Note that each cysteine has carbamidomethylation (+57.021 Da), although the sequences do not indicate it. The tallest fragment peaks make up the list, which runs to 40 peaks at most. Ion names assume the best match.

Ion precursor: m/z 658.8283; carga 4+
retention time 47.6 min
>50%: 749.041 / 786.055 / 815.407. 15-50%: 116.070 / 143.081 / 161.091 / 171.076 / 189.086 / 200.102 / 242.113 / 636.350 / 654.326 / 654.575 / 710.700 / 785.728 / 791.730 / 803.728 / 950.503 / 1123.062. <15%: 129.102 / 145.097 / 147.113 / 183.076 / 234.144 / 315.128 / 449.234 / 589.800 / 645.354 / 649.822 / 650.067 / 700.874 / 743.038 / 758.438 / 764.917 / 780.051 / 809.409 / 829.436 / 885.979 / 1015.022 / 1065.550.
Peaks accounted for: 815.407 y21+++; 749.041 y19+++; 189.086 b2; 161.091 a2; 171.076 b2-H2O; 791.730 y20+++; 1123.062 y19++; 654.575 p-NH3++++; 636.350 y11++; 710.700 y18+++; 242.113 b3-H2O; 200.102 int(AQ); 950.503 y16++; 654.326 p-H2O++++; 829.436 y14++; 1065.550 y18++; 885.979 y15++; 645.354 y6; 764.917 y13++; 758.438 y7; 1015.022 y17++; 129.102 y1-H2O; 234.144 y2; 315.128 int(AQD); 449.234 y4; 700.874 y12++; 147.113 y1
Peptide: STAQDTEELEKEIREDLPVNTSK, probability 99%
Molecular formula: C109H182N30O45
Mass error: -1.3 ppm
Share of listed intensity explained: 73%
Protein match: Protein LYRIC (MTDH, Q86UE4)
Neutral mass: 2631.284 Da
Order not fixed by the main ion series: S1-T2, I13-D16, P18-V19, N20-T21

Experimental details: Organism: Homo sapiens. Spectra were acquired by HCD fragmentation.